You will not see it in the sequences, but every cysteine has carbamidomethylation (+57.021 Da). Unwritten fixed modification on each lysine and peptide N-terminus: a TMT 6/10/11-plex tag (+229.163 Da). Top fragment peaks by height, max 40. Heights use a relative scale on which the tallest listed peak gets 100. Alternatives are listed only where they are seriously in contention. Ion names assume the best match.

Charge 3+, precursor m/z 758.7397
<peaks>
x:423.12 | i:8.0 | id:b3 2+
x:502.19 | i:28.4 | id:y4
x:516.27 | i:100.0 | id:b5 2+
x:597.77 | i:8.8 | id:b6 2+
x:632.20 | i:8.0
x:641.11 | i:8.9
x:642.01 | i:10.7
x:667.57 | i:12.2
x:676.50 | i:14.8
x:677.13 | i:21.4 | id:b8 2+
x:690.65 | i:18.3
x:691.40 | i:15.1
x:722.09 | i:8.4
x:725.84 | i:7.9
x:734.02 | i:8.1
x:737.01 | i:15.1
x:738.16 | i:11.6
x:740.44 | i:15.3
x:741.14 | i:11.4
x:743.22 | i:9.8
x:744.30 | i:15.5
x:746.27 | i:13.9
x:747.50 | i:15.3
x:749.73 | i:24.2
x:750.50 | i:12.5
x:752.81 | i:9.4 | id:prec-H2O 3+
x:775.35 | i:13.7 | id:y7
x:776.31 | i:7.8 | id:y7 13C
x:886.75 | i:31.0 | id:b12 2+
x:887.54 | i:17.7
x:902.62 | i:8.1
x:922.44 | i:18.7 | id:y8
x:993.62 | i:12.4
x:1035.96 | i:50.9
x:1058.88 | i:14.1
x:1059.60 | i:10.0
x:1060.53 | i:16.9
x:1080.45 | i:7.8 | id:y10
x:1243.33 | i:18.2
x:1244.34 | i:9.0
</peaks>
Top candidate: KEEADYSAFGTDTLIR (90%)
Monoisotopic mass: 2273.1945 Da | Mass error: +1.2 ppm | Share of listed intensity explained: 38% | Bond coverage: 6 of 15 | Source protein: Partitioning defective 6 homolog beta (Pard6b, Q9JK83) | Location: 96-111

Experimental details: Species in the dataset: Homo sapiens and Mus musculus. Urea lysis, reduction/alkylation, methanol-chloroform precipitation, LysC/trypsin digestion, TMT10-plex labelling, basic-pH reversed-phase fractionation (12 fractions), nanoLC C18 with SPS-MS3 on an Orbitrap Fusion. Experimental condition: material: hippocampus; tmt channels: Ubqln2 knockout and wild type littermates mixed; method: TMT10-plex SPS-MS3, Orbitrap Fusion; fraction: 4. The digesting enzyme was trypsin. For these spectra the fragmentation method was CID. The fragment scans are low resolution (about ±0.5 m/z).